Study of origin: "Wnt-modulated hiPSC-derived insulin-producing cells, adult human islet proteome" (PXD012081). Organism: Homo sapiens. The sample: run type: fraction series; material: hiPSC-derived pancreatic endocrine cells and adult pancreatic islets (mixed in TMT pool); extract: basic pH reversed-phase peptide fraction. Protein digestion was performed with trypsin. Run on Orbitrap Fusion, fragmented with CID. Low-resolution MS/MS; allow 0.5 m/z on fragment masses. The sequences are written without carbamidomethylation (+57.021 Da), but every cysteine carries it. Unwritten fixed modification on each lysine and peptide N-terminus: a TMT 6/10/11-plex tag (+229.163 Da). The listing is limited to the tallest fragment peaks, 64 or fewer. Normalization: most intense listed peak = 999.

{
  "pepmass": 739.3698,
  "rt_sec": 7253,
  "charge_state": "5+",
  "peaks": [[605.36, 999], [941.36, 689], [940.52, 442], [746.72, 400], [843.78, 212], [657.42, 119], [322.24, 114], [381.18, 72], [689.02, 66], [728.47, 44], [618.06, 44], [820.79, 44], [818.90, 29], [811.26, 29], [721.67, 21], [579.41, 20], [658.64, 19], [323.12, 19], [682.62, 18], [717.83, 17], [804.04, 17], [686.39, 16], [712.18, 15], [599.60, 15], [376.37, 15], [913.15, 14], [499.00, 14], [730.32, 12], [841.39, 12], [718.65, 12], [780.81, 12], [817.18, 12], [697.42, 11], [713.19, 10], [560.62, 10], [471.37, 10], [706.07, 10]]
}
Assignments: y2 +FR 322.24, y10^2 618.06, b12^2 818.90, b14^2 +ED 940.52, y15^3 or y5-H2O 605.36
Peptide call: QLPEEDLREAPEEDPRLPDNFRPPGEDFR
Assignment confidence: probable, 90%
PTMs: only the fixed ones | Theoretical neutral mass: 3691.8070 Da | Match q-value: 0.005 | Observed mass: 3691.813 Da | Order not fixed by the main ion series: Q1-E12, E13-D14, P15-D19, N20-D27, F28-R29